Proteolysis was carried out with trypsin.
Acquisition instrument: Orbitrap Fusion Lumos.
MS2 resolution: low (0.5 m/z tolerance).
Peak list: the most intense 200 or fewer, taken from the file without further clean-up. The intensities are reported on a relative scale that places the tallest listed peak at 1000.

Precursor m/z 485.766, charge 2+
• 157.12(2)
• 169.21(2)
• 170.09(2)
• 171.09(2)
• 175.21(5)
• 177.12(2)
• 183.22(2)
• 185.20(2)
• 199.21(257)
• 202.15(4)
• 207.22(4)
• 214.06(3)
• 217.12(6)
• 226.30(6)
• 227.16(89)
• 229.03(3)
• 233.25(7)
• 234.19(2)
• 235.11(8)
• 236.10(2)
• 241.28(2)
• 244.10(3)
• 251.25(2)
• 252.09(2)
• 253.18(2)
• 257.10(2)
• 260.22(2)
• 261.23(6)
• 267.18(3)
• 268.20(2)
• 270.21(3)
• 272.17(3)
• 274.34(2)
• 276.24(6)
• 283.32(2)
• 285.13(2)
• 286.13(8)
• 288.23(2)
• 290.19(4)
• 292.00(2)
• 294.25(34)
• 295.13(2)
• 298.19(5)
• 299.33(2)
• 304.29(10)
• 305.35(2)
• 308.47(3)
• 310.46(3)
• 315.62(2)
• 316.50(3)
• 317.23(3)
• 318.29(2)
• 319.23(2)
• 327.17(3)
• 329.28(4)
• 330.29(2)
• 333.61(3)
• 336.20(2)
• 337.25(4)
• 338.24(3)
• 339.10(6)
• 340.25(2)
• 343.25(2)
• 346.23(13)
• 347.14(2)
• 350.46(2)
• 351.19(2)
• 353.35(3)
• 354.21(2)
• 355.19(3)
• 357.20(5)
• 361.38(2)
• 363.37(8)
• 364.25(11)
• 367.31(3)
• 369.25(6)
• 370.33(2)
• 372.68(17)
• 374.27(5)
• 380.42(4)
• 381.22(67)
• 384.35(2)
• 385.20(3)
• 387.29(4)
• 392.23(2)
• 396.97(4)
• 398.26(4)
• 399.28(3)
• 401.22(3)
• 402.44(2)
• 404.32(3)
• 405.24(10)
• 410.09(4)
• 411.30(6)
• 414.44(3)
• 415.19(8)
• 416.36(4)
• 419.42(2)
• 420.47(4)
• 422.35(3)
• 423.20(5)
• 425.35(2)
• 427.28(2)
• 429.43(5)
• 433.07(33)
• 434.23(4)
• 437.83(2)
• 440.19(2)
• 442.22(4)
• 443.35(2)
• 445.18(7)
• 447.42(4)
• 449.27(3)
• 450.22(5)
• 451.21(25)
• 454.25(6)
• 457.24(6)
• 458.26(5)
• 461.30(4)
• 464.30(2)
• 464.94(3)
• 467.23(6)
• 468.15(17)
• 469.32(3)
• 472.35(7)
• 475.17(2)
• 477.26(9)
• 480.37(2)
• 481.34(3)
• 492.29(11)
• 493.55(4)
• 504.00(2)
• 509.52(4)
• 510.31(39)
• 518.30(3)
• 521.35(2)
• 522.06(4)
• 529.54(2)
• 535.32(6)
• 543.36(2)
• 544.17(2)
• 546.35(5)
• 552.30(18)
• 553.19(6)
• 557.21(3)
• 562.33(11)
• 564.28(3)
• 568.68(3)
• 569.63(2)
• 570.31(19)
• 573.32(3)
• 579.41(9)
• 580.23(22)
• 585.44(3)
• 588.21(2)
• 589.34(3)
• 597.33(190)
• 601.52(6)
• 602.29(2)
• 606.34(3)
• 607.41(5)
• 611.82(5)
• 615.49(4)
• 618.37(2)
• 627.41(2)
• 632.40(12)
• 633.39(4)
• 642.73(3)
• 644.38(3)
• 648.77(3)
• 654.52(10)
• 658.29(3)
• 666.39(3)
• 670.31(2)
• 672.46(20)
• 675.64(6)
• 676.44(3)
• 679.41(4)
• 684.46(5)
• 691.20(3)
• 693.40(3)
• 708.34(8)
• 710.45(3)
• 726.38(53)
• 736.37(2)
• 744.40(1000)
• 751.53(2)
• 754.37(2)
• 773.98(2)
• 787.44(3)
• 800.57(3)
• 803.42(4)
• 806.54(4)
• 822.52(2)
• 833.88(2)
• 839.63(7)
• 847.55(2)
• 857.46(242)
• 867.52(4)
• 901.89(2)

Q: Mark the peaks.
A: 294.25 y2 +FK, 381.22 y3 +S, 510.31 y4 +E, 597.33 y5 +S, 744.40 y6 +F, 857.46 y7 +L, 227.16 b2 +LL, 580.23 y5-NH3, 726.38 y6-H2O, 199.21 a2

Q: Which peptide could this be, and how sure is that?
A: LLFSESFK (confidence 0.99)

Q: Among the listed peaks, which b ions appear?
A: b2.